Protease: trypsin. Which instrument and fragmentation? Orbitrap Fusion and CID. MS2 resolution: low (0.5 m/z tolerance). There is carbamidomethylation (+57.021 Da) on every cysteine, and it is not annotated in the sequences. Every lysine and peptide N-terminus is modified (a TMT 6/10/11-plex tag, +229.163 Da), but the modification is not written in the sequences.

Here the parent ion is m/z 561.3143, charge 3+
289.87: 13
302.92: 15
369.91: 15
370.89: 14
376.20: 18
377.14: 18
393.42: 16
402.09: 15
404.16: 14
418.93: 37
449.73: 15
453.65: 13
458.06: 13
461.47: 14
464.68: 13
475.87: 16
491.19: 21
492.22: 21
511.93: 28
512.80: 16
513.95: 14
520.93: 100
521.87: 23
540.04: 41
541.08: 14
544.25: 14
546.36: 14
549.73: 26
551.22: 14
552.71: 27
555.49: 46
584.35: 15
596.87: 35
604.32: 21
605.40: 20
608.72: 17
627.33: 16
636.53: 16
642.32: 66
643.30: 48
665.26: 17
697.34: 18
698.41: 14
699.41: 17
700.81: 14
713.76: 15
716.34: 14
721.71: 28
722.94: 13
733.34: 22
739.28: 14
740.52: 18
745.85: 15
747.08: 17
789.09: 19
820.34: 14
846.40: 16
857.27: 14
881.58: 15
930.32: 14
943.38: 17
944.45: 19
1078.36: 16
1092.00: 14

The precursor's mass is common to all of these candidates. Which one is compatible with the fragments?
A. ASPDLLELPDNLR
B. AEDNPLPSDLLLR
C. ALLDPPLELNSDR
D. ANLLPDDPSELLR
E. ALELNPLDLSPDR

The answer is ALLDPPLELNSDR, option C. The matched b and y ions number 2 for A, 4 for B, 12 for C, 2 for D and 2 for E.

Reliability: 0.99
Marked peaks: 377.14 = y3, 491.19 = y4, 604.32 = y5, 733.34 = y6, 846.40 = y7, 943.38 = y8, 520.93 = y9^2+, 642.32 = b4, 418.93 = b6^2+, 540.04 = b8^2+, 555.49 = precursor-H2O^3+